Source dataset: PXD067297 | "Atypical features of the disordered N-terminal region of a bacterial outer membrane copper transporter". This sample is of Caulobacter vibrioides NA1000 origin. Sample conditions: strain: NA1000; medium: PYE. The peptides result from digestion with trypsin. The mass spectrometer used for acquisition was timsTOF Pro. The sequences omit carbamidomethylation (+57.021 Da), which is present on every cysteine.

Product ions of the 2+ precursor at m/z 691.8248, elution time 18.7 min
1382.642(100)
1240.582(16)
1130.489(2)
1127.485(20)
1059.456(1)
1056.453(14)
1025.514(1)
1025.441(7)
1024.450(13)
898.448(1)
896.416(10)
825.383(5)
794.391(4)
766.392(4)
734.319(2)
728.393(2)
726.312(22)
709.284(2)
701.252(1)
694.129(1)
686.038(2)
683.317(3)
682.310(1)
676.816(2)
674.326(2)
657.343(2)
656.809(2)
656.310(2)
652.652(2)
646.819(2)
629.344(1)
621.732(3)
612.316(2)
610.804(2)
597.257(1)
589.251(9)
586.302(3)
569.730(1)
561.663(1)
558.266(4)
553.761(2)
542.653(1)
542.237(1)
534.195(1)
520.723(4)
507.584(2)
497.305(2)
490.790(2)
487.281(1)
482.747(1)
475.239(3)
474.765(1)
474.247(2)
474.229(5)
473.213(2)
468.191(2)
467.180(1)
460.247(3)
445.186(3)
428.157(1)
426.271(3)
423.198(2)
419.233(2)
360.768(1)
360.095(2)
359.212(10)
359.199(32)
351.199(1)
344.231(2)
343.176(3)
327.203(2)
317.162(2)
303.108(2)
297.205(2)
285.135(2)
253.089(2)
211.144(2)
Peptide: AALACAVHDDPSR (prob. 99%)
PTMs: only the fixed ones
Chemical formula: C56H91N19O20S
Calculated monoisotopic mass: 1381.6408 Da
Error: -4.2 ppm
Explained intensity: 70%
Backbone bonds with an ion: 10 of 12
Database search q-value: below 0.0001
From protein: Tetratricopeptide repeat family protein (CCNA_00141, A0A0H3C4K3)
Protein positions: 26-38
Taxon: Caulobacter vibrioides
Precursor neutral mass: 1381.635 Da
Cleavage: one end was not made by the enzyme
Stretches of unproven order: P11-R13
Fragment ions:
  303.108 internal ACA
  327.203 b4
  359.199 y3
  423.198 internal AVHD
  474.229 y4
  558.266 b6
  589.251 y5
  629.344 a7
  656.310 y12++
  656.809 y12++ 13C
  657.343 b7
  683.317 prec-NH3++
  709.284 y6-NH3
  726.312 y6
  794.391 b8
  825.383 y7
  896.416 y8
  1024.450 b10
  1056.453 y9
  1127.485 y10
  1240.582 y11
  1382.642 prec